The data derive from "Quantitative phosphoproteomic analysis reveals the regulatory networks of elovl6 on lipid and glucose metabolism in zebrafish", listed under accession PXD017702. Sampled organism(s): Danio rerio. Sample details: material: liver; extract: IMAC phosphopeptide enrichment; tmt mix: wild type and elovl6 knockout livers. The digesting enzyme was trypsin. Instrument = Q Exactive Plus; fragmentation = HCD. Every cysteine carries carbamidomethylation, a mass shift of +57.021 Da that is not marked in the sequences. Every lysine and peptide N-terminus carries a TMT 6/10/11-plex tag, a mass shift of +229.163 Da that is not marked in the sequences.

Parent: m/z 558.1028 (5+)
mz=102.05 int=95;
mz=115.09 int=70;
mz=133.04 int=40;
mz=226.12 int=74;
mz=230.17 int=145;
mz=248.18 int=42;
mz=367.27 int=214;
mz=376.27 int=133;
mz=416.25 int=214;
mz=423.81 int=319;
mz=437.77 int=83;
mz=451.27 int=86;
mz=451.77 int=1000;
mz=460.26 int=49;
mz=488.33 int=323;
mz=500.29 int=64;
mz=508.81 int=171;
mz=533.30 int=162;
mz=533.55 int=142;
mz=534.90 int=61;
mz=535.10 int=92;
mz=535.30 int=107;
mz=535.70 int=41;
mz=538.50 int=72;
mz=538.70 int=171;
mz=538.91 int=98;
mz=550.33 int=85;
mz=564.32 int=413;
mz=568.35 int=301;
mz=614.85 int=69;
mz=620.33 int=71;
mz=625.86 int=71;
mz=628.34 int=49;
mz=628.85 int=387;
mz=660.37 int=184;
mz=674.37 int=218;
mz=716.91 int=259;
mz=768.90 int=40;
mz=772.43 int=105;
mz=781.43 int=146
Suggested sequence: DKEAPQELS[Phospho]DCELKK (almost certain, 99%)
Modified residues: phosphorylation on S9
Molecular formula: C106[13C]16H205N24[15N]4O40PS
Theoretical neutral mass: 2785.4744 Da
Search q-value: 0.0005
Organism: Danio rerio
Order not shown by the fragments: D1-E3, L8-S9
Fragment ions: 376.27 y1, 367.27 y2^2+, 423.81 y3^2+, 488.33 y4^2+, 568.35 y5^2+, 625.86 y6^2+, 416.25 b3^2+, 451.77 b4^2+, 500.29 b5^2+, 564.32 b6^2+, 628.85 b7^2+, 660.37 y7-H3PO4^2+, 716.91 y8-H3PO4^2+, 781.43 y9-H3PO4^2+, 620.33 b7-NH3^2+, 538.50 p-H3PO4^5+, 226.12 PQ internal, 102.05 E immonium, 133.04 C(cam) immonium, 230.17 intact tag, 538.70 p-H3PO4^5+ 13C, 538.91 p-H3PO4^5+ 13C2